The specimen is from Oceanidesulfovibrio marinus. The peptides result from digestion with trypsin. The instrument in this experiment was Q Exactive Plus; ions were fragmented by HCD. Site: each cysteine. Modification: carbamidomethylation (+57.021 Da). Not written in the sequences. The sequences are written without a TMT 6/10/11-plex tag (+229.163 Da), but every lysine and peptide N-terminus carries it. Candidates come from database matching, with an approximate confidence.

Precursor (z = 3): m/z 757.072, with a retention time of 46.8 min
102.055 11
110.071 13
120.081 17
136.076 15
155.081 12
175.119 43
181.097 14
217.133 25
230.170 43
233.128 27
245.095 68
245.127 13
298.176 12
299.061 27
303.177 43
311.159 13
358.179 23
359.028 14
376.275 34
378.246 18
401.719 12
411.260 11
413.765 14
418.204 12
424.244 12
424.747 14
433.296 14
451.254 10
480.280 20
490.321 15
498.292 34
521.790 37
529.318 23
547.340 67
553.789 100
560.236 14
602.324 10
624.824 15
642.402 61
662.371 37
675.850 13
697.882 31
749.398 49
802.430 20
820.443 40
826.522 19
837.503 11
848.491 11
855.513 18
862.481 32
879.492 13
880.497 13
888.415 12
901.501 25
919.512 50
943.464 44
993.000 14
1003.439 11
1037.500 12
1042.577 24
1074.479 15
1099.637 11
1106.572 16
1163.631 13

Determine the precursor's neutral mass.
M = (m/z − 1.00728) × 3 = 2268.194 Da.

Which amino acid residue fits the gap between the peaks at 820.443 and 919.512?
The two peaks differ by 99.069; this matches valine (V), residue mass 99.068.

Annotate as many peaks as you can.
y1 +K (376.275); y2 +G (433.296); y3 +G (490.321); y4 +G (547.340); y6 +SD (749.398); y7 +L (862.481); y9 +PM[+15.9949] (1106.572); y9++ (553.789); y11++ +PF (675.850); b4 (662.371); b6 +GT (820.443); b7 +V (919.512); b9 +PF (1163.631); y9-CH4SO (1042.577); y9-CH4SO++ (521.790); b6-H2O (802.430); b7-CH4SO (855.513); b7-H2O (901.501); b9-CH4SO (1099.637); internal-TVP (298.176); internal-PM[+15.9949]L (358.179); internal-PM[+15.9949]LSD (560.236); imm F (120.081); whole tag (230.170)

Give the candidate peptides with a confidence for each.
M[+15.9949]ITAGTVPFPM[+15.9949]LSDGGGK (secure, 99%)

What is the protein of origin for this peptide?
Alkyl hydroperoxide reductase C (DQK91_16965, A0A6P1ZCI2), residues 128 to 145.

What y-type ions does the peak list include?
y1, y2, y3, y4, y6, y7, y9 and y11.

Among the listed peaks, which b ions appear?
b4, b6, b7 and b9.